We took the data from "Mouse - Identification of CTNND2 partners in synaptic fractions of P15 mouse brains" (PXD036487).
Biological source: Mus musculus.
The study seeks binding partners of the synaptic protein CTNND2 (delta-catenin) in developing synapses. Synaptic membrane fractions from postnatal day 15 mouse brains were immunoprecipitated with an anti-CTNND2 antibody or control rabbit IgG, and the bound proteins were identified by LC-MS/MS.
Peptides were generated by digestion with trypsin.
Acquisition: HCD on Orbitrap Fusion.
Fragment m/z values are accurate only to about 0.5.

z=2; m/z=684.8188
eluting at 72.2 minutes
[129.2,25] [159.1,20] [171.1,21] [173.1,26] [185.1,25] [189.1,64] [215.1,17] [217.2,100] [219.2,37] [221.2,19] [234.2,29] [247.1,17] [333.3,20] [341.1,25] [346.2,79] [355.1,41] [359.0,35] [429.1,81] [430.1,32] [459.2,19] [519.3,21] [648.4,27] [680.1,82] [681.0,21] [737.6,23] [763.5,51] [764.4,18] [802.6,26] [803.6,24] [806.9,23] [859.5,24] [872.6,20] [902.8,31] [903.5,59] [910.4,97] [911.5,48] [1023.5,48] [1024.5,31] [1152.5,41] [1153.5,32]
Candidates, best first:
1. SEELFDEWVSK (0.99)
Mods: none
Chemical formula: C62H89N13O22
Monoisotopic mass: 1367.6245 Da
Intensity explained: 52%
Bonds covered: 8 of 10
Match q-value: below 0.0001
Peak annotations: 217.2 [b2], 910.4 [y7], 346.2 [b3], 189.1 [a2], 763.5 [y6], 1023.5 [y8], 911.5 [y7+i], 1152.5 [y9], 1153.5 [y9+i], 1024.5 [y8+i], 234.2 [y2], 648.4 [y5], 129.2 [y1-H2O], 519.3 [y4], 159.1 [imm W], 333.3 [y3], 459.2 [b4], 764.4 [y6+i]